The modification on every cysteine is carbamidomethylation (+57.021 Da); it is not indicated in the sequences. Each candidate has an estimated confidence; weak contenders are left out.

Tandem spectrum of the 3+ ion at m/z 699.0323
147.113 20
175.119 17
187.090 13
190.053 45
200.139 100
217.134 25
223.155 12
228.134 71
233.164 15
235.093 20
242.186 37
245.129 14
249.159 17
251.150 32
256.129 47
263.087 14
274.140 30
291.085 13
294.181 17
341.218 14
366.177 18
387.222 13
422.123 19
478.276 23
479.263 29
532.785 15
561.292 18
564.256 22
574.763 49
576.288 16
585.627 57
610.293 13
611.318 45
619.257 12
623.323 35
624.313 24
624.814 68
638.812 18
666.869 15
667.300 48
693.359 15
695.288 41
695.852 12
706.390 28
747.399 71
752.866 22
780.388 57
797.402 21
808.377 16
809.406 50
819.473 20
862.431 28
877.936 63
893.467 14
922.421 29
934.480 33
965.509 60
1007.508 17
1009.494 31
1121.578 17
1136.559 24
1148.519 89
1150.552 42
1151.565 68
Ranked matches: {"NIIHLDIKPENIMCQTR": 0.99}
Elemental formula: C89H151N27O27S2
Calculated mass: 2094.0714 Da
Mass error: +1.7 ppm
Explained intensity: 41%
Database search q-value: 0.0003
Organism: Psylliodes chrysocephalus
Precursor neutral mass: 2094.075 Da
Order not fixed by the main ion series: N1-I2, P9-E10, I12-M13, C14-T16
Ion assignments: y_1+ = 175.119, a_2+ = 200.139, b_2+ = 228.134, b_3+ = 341.218, int. HLD = 366.177, b_4+ = 478.276, int. IHLD = 479.263, y_4+ = 564.256, y_9++ = 574.763, y_14+++ = 585.627, y_15+++ = 623.323, y_10++ = 638.812, precursor-NH3+++ = 693.359, b_6+ = 706.390, y_12++ = 752.866, y_6+ = 808.377, y_13++ = 809.406, b_7+ = 819.473, y_14++ = 877.936, y_7+ = 922.421, y_15++ = 934.480, y_9+ = 1148.519
Likely interfering peptide: MMENIIGSDNFK [z=2] - y_1+ = 147.113, b_2+ = 263.087, y_2+ = 294.181, b_5+ = 619.257, y_6+ = 667.300, y_7+ = 780.388, y_8+ = 893.467, y_10+ = 1136.559

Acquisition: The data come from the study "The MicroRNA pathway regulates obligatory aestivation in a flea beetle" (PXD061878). Source organism: Psylliodes chrysocephalus. Sample conditions: material: whole body, adult females (pool of 4). The protease here was trypsin. The peptide ions were fragmented by HCD; the mass spectrometer was Q Exactive.